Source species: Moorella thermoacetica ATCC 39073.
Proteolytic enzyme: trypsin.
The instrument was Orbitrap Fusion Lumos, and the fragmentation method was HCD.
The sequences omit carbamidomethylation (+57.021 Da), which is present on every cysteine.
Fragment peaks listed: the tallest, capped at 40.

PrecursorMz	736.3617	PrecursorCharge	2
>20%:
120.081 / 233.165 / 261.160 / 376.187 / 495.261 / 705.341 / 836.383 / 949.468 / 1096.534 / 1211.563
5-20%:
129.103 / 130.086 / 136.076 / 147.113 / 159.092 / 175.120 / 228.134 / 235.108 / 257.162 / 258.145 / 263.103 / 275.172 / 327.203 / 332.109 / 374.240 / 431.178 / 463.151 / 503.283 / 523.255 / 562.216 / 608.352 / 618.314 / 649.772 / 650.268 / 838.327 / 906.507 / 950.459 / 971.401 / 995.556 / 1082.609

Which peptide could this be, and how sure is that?
FLDFIMSDEVQK
Estimated probability: 99%
Lower-ranked matches: -

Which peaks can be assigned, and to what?
376.187 → b3
233.165 → a2
836.383 → y7
120.081 → imm. F
1211.563 → y10
949.468 → y8
705.341 → y6
261.160 → b2
1096.534 → y9
495.261 → a4
275.172 → y2
503.283 → y4
374.240 → y3
258.145 → y2-NH3
263.103 → DF internal
523.255 → b4
463.151 → MSDE internal
618.314 → y5
235.108 → DF-CO internal
257.162 → y2-H2O
431.178 → SDEV internal
147.113 → y1
332.109 → SDE internal
130.086 → y1-NH3
129.103 → y1-H2O
228.134 → VQ internal

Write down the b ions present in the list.
b2, b3 and b4.

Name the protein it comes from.
Phosphate-binding protein (Moth_0473, Q2RL86), residues 270 to 281; the same sequence is also encoded elsewhere (other genes: 1).

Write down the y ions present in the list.
y1, y2, y3, y4, y5, y6, y7, y8, y9 and y10.